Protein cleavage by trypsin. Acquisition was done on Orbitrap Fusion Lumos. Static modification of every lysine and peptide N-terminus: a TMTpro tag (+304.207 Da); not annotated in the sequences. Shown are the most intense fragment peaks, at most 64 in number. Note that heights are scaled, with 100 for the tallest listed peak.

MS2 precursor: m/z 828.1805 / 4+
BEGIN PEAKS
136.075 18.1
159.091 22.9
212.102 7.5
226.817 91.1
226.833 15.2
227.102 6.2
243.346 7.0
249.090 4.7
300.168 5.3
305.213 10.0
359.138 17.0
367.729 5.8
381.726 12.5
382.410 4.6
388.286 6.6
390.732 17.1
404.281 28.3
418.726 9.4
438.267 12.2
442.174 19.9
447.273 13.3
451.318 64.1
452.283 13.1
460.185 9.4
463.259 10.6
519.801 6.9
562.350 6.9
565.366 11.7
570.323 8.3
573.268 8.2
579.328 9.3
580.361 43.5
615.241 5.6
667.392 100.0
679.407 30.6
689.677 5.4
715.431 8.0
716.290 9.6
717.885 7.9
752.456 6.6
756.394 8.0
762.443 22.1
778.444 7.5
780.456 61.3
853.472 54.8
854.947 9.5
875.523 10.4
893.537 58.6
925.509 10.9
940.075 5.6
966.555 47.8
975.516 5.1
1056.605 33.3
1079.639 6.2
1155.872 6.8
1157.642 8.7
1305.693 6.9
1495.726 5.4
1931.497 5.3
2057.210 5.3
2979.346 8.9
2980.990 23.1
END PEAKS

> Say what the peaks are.
* 451.32 = y1
* 580.36 = y2
* 667.39 = y3
* 853.47 = y4
* 966.56 = y5
* 1079.64 = y6
* 452.28 = b1
* 565.37 = b2
* 679.41 = b3
* 780.46 = b4
* 893.54 = b5
* 1056.61 = b6
* 1157.64 = b7
* 562.35 = y2-H2O
* 418.73 = y4-NH3²⁺
* 762.44 = b4-H2O
* 875.52 = b5-H2O
* 752.46 = a4
* 212.10 = int. PN
* 227.10 = int. PE
* 249.09 = int. TM(ox)
* 300.17 = int. LW
* 359.14 = int. PNM(ox)
* 460.19 = int. PNM(ox)T
* 573.27 = int. PNM(ox)TI
* 136.08 = immonium Y
* 159.09 = immonium W
* 305.21 = whole tag

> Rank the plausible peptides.
- FLNTLYTM(ox)GPSPEPNM(ox)TILWSEK	firm

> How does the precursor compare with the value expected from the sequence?
We calculate m/z 828.1812, so the error is -0.9 ppm.

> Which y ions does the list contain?
y1, y2, y3, y4, y5 and y6.

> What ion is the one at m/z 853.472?
m/z 853.472 is labelled y4, which refers to the last 4 residues (WSEK), charge 1+.

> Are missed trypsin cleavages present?
No missed cleavages.